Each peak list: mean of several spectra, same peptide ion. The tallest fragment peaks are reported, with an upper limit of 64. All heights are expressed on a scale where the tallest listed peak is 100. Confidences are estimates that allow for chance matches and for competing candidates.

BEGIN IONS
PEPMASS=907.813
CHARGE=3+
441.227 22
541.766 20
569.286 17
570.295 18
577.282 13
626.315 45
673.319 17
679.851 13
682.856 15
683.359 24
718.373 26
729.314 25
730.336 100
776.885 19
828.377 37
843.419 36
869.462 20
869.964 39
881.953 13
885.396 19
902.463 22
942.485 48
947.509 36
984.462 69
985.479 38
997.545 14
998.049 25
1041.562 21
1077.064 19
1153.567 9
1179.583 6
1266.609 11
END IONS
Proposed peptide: PTEIQC(cam)VGVPAVLAGTSVVLGSHTGSGK, probability 0.90
Assignments:
m/z 673.319: y7
m/z 730.336: y8
m/z 843.419: y9
m/z 942.485: y10
m/z 1041.562: y11
m/z 869.462: y19++
m/z 947.509: y21++
m/z 1077.064: y23++
m/z 441.227: b4
m/z 569.286: b5
m/z 729.314: b6
m/z 828.377: b7
m/z 885.396: b8
m/z 984.462: b9
m/z 869.964: y19++ isotope
m/z 985.479: b9 isotope

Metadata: The sample analysed here came from Zea mays. The peptide ions were fragmented by CID.